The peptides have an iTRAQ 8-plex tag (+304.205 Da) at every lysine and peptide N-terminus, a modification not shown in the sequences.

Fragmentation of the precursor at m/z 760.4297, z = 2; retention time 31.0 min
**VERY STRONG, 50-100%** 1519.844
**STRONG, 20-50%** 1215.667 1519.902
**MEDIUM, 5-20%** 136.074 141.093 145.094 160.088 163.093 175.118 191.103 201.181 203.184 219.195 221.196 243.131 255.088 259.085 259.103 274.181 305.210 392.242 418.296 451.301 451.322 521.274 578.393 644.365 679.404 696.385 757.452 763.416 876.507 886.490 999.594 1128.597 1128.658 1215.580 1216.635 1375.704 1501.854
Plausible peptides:
* SELEIAAEVVR, 90%
Elemental formula: C59[13C]7H114N17[15N]O22
Calculated mass: 1518.8560 Da
Explained intensity: 15%
Backbone bonds with an ion: 6 of 10
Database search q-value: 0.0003
Species: Thermococcus eurythermalis
Precursor neutral mass: 1518.845 Da
Marked peaks:
175.12,y1 +R
644.37,y6
757.45,y7 +I
886.49,y8 +E
999.59,y9 +L
392.24,b1 +S
763.42,b4 +ELE
876.51,b5 +I
305.21,intact tag

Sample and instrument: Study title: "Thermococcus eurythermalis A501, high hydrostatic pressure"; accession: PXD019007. The sample material stems from Thermococcus eurythermalis. Quantitative proteomics of the hyperthermophilic, piezophilic archaeon Thermococcus eurythermalis A501 under extreme stresses, here high hydrostatic pressure. Cells grown at 40 MPa (at 85°C and 95°C) were compared with the optimal condition (85°C, pH 7, 2.3% NaCl, 10 MPa), using quadruplicate cultures and 8-plex iTRAQ labelling. Sample details: strain: A501; material: cells; medium: Thermococcales rich medium; genome: CP008887-CP008888. Enzyme used for proteolysis: trypsin. Acquisition was done on TripleTOF 5600.